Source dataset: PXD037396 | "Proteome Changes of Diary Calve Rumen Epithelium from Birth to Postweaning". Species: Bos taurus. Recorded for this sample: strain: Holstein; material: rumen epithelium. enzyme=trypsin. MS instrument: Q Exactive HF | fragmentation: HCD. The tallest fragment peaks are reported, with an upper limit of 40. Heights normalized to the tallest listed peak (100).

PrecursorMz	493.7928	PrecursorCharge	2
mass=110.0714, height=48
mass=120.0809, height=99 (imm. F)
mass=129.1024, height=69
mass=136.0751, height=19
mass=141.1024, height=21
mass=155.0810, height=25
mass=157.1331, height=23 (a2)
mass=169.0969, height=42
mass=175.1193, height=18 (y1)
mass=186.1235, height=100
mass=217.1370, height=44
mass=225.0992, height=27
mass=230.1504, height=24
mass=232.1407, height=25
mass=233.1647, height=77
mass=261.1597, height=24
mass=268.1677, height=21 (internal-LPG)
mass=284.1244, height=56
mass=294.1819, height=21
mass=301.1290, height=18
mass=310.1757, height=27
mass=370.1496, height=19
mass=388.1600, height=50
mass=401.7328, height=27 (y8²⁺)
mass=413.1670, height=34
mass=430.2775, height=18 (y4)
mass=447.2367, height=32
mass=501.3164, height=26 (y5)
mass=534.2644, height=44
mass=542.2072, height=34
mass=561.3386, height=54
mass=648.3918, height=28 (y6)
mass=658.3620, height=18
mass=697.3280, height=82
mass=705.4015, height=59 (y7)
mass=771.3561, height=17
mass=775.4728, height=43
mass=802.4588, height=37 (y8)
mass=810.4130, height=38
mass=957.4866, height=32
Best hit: ALPGFAAALR - 99%
Calculated monoisotopic mass: 985.5709 Da | Precursor mass error: +0.1 ppm | Protein's organism: Bos taurus